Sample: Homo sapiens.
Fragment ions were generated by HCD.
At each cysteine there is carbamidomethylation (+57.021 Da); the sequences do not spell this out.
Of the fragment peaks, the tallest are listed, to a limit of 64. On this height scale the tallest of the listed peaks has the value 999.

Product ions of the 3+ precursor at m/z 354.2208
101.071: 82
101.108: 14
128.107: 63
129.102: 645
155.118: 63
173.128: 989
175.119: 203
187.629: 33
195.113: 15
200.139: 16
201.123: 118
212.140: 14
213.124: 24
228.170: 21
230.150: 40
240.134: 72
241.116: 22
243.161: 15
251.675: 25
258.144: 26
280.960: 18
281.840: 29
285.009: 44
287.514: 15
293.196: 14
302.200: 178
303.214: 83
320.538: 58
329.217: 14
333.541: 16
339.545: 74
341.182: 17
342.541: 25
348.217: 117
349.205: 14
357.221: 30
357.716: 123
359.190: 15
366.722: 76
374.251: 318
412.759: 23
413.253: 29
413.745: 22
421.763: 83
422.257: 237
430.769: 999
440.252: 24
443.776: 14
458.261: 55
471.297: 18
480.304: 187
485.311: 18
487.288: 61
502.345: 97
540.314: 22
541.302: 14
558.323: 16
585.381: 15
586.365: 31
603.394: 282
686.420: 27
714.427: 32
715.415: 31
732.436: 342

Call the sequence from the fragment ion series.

The precursor m/z of 354.2208 at charge 3+ translates to a neutral mass of 1059.641 Da.

Take water plus a proton (19.018) as the start and read the y series from the C-terminus:
y1 175.119: +156.101 = R
y2 303.214: +128.095 = K
y3 374.251: +71.037 = A
y4 502.345: +128.094 = K
y5 603.394: +101.049 = T
y6 732.436: +129.042 = E
MH+ - last y ion: 328.21 = an open gap

Take a proton (1.007) as the start and read the b series from the N-terminus:
b2 201.123: +200.116 = a gap that could be L/I + S, or T + V
b3 329.217: +128.094 = K
b4 458.261: +129.044 = E

Putting the steps together: (200.116 Da)KETKAKR. This is not a full sequence.

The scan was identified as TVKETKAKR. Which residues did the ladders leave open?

TV weighs 200.116, for the gap of 200.116.
The whole peptide comes to 1059.640 Da, against 1059.641 measured.

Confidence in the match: 0.99
Identified fragments:
imm K 101.108
a2 173.128
y1 175.119
y3 2+ 187.629
int(KA) 200.139
b2 201.123
int(TK-H2O) 212.140
int(VK) 228.170
int(TK) 230.150
int(KE-H2O) 240.134
y4-NH3 2+ 243.161
y4 2+ 251.675
int(KE) 258.144
y7 3+ 287.514
y5-H2O 2+ 293.196
y5 2+ 302.200
y2 303.214
y8 3+ 320.538
b3 329.217
int(KET-H2O) 341.182
p-H2O 3+ 348.217
y3-NH3 357.221
y6-H2O 2+ 357.716
int(KET) 359.190
y6 2+ 366.722
y3 374.251
y7-H2O 2+ 421.763
y7-NH3 2+ 422.257
y7 2+ 430.769
b4-H2O 440.252
b8 2+ 443.776
b4 458.261
y8-H2O 2+ 471.297
y8 2+ 480.304
int(KETK) 487.288
y4 502.345
b5-H2O 541.302
y5-H2O 585.381
y5-NH3 586.365
y5 603.394
y6-H2O 714.427
y6-NH3 715.415
y6 732.436